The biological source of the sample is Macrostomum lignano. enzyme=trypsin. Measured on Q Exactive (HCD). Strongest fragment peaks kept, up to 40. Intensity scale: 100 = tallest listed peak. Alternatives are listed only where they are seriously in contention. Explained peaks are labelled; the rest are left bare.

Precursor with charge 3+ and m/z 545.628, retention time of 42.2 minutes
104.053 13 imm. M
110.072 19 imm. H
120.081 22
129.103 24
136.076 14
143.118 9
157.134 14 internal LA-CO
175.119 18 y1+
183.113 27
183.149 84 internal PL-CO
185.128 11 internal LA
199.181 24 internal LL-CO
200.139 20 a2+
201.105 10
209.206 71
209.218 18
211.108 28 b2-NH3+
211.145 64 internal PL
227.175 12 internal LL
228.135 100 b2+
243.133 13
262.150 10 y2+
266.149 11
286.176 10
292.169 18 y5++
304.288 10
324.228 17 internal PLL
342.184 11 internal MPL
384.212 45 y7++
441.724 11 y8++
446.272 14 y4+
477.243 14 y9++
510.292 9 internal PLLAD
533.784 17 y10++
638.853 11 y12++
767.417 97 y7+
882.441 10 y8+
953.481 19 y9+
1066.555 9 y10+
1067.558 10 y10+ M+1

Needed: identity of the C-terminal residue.
Arginine [R].

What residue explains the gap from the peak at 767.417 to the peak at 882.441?
The spacing of 115.024 matches aspartate (D), whose residue mass is 115.027.

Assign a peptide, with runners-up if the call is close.
  LNMPLLADPSHAISR [near certain]

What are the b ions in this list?
b2.

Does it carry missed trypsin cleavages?
No site was missed.